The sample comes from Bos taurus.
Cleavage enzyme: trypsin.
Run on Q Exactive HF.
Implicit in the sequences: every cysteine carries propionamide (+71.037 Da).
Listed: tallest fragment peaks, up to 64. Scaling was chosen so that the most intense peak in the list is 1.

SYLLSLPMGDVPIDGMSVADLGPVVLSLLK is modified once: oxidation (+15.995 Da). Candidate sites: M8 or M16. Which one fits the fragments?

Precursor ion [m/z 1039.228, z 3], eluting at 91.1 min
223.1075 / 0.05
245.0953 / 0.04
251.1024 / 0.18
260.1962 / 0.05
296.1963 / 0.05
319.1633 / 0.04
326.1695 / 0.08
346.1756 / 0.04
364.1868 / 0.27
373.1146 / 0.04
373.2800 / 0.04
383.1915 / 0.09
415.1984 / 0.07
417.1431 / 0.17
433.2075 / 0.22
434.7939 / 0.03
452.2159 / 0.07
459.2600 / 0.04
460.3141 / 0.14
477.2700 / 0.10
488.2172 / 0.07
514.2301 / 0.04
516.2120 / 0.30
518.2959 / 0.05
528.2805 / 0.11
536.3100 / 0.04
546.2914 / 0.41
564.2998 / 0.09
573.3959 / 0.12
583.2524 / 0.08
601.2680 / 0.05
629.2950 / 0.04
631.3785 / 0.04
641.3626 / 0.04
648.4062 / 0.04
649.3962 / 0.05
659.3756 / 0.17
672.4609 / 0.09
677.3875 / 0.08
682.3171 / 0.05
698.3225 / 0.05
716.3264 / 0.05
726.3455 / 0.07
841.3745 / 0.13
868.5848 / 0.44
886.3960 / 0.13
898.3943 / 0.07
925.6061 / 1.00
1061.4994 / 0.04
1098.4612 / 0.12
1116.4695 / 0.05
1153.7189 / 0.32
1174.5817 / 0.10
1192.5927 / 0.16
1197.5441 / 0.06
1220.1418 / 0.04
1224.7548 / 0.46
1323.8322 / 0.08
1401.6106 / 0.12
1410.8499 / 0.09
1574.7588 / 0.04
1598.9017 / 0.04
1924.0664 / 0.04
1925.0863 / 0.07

So it is M8: SYLLSLPM[Oxidation]GDVPIDGMSVADLGPVVLSLLK. The signal assigned to b11 at 1192.5927, b15 at 1574.7588 and y19 at 1924.0664 is compatible with M8 and not with M16.

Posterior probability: 99%
Peak assignments: 223.1075 (a2); 245.0953 (internal PM[Oxidation]); 251.1024 (b2); 260.1962 (y2); 296.1963 (internal PVV); 326.1695 (internal PID); 346.1756 (b3-18); 364.1868 (b3); 373.2800 (y3); 383.1915 (internal PIDG); 415.1984 (internal LPM[Oxidation]G); 417.1431 (internal PM[Oxidation]GD); 434.7939 (y8^2); 459.2600 (b4-18); 460.3141 (y4); 477.2700 (b4); 514.2301 (internal PIDGM); 516.2120 (internal PM[Oxidation]GDV); 536.3100 (a5); 546.2914 (b5-18); 564.2998 (b5); 573.3959 (y5); 601.2680 (internal PIDGMS); 659.3756 (b6-18); 672.4609 (y6); 677.3875 (b6); 868.5848 (y8); 925.6061 (y9); 1153.7189 (y11); 1174.5817 (b11-18); 1192.5927 (b11); 1220.1418 (y24^2); 1224.7548 (y12); 1323.8322 (y13); 1410.8499 (y14); 1574.7588 (b15); 1598.9017 (y16); 1924.0664 (y19)